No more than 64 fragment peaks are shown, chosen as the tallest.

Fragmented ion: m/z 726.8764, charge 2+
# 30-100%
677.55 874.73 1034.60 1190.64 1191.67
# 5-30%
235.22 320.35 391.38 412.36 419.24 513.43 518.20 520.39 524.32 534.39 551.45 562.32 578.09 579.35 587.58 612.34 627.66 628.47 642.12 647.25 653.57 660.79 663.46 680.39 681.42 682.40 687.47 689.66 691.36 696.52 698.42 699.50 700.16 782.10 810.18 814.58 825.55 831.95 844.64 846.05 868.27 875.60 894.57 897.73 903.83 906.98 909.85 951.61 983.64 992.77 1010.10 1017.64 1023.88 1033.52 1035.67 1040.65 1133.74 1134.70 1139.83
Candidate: VYGVC[+57.0215]FVDTSLGK[+8.0142]
Probability: 0.99
Mods: carbamidomethylation on C5 and a heavy SILAC label on K13
Precursor mass error: +11.9 ppm
Order not fixed by the main ion series: F6-V7, S10-K13
Peak identities: {"y4": 412.36, "y5": 513.43, "y6": 628.47, "y8": 874.73, "y9": 1034.60, "y10": 1133.74, "y11": 1190.64, "y12(2+)": 677.55, "b3": 320.35, "b4": 419.24, "b5": 579.35, "b7": 825.55, "y9-NH3": 1017.64, "b5-NH3": 562.32, "a2": 235.22, "a4": 391.38, "a5": 551.45, "a6": 698.42, "y8+i": 875.60, "y9+i": 1035.67, "y10+i": 1134.70, "y11+i": 1191.67}

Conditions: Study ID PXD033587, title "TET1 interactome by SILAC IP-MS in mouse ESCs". In terms of species, the sample is from Mus musculus. Sample conditions: material: embryonic stem cells; silac mix: empty vector IP (light) vs Tet1 FLAG IP (heavy). Enzyme used for proteolysis: trypsin. The measurements used LTQ Orbitrap Velos as the mass spectrometer and CID for fragmentation. Fragment masses are of low resolution, good to about 0.5 m/z.